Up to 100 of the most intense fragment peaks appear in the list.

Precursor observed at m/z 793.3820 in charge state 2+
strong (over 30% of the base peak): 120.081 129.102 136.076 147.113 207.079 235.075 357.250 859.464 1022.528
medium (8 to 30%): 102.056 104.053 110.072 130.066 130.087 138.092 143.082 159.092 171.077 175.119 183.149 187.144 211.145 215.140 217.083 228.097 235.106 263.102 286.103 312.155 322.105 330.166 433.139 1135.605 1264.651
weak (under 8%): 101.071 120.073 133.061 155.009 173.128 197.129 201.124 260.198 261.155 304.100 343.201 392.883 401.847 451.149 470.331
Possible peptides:
* M[Oxidation]SSELYGW[Dioxidation]NLPLK - 85%
Modifications: oxidation on M1 and dioxidation on W8
Precursor mass error: +0.0 ppm
Matched intensity: 71%
Cleavages seen: 9 of 12
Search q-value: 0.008
Protein match: 6-phosphogluconate dehydrogenase, NAD(+)-dependent, decarboxylating (gntZ, P12013)
Taxon: Bacillus subtilis
Neutral mass: 1584.749 Da
Stretches of unproven order: M1-S2, G7-N9
Peak annotations: 102.056 imm(E), 104.053 imm(M), 129.102 y1-H2O, 130.087 y1-NH3, 136.076 imm(Y), 147.113 y1, 159.092 imm(W), 171.077 b2-CH4SO, 183.149 int. LP-CO, 207.079 a2, 211.145 int. LP, 217.083 int. SE, 235.075 b2, 260.198 y2, 304.100 b3-H2O, 312.155 int. SEL-H2O, 322.105 b3, 330.166 int. SEL, 357.250 y3, 433.139 b4-H2O, 451.149 b4, 470.331 y4, 859.464 y7, 1022.528 y8, 1135.605 y9, 1264.651 y10

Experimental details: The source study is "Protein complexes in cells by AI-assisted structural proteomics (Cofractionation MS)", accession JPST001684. Sample organism: Bacillus subtilis subsp. subtilis str. 168. Sample conditions: strain: 168. The sample was digested using trypsin. Which instrument? Q Exactive.